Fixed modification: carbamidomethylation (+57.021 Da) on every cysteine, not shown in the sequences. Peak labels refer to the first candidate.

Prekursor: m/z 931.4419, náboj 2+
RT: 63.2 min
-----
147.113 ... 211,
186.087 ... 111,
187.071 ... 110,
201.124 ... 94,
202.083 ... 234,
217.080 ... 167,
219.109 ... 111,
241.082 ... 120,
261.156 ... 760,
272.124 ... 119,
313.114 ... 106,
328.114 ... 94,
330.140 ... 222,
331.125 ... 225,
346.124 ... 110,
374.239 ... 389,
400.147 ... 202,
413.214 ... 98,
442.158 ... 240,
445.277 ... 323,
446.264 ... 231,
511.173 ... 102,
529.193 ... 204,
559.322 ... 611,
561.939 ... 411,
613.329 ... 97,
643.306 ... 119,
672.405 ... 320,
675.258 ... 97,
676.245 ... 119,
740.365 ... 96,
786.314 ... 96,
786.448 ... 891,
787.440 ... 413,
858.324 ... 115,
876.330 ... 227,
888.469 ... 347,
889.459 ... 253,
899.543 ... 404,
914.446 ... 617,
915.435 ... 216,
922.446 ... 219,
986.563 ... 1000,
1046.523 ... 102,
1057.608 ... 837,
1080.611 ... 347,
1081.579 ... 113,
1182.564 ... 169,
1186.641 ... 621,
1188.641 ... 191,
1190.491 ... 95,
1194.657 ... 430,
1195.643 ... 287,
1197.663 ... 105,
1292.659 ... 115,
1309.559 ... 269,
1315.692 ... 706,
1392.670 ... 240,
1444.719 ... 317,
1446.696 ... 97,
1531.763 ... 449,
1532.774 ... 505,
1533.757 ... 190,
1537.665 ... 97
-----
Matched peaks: y9 986.56, y7 786.45, y10 1057.61, y2 261.16, y12 1315.69, y11 1186.64, y5 559.32, y14 iso1 1532.77, y14 1531.76, y8 899.54, y3 374.24, y4 445.28, y6 672.41, y13 1444.72, b3 202.08, b9 876.33, b4 331.13, parent-H2O^2+ 922.45, y1 147.11, b6-H2O 529.19, b5-H2O 400.15, internal Q(deam)S 217.08, b7 676.25, b9-H2O 858.32, internal NA 186.09, internal Q(deam)SE 346.12, internal GQ(deam) 187.07, b4-H2O 313.11, internal NLNA 413.21, b12 1190.49, internal SI 201.12, internal Q(deam)SE-H2O 328.11
Possible sequences:
1) SGGQ(deam)SEEEASINLNAINK (99%)
Calculated monoisotopic mass: 1860.8701 Da
Matched intensity: 62%
Cleavages seen: 15 of 17
Protein match: Fructose-bisphosphate aldolase A (ALDOA, P04075)
Residues: 272-289
Taxon: Homo sapiens
Neutral mass: 1860.869 Da
Order taken from the database: S1-G3

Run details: organism=Homo sapiens. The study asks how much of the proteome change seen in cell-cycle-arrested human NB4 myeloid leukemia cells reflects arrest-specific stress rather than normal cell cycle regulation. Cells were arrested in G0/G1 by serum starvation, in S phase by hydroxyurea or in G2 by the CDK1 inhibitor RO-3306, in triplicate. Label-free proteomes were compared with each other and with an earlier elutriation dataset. Recorded for this sample: strain: NB4; material: cells; medium: RPMI-1640; method: label-free nanoLC-MS/MS, Q Exactive, Top10 HCD. Fragmentation method: HCD.